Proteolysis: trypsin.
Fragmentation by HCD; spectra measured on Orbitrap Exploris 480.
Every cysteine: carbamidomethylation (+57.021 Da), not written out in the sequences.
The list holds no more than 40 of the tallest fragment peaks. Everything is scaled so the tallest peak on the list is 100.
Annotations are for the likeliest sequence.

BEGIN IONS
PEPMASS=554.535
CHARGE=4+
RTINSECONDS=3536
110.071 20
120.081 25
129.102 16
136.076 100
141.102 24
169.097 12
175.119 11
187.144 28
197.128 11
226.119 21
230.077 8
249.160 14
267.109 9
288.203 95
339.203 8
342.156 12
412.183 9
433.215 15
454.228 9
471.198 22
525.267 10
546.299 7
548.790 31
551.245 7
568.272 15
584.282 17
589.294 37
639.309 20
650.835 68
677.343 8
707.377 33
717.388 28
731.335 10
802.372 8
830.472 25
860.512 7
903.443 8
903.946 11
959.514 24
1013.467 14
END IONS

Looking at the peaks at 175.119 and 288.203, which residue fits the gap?
For a gap of 113.084, the match is leucine or isoleucine (L/I), with residue mass 113.084.

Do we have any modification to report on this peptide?
The answer is no.

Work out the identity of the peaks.
y1 +R	175.12
y2 +L	288.20
y5 +GED	589.29
y6 +K	717.39
y7 +I	830.47
y8 +E	959.51
y9(2+) +H	548.79
y11(2+) +GF	650.84
y12(2+) +L	707.38
y15(2+) +DNY	903.44
b2 +AP	169.10
b5 +QID	525.27
b6 +N	639.31
b7 +Y	802.37
a2	141.10
internal-PQ	226.12
internal-DN	230.08
internal-HE	267.11
internal-PQI	339.20
internal-GFH	342.16
internal-PQID	454.23
internal-GFHE	471.20
internal-PQIDN	568.27
internal-PQIDNY	731.34
immonium H	110.07
immonium F	120.08
immonium Y	136.08
y15(2+)+i	903.95

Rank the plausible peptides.
APQIDNYLGFHEIKGEDLR
Match confidence: high, 99%
Other contenders: nothing close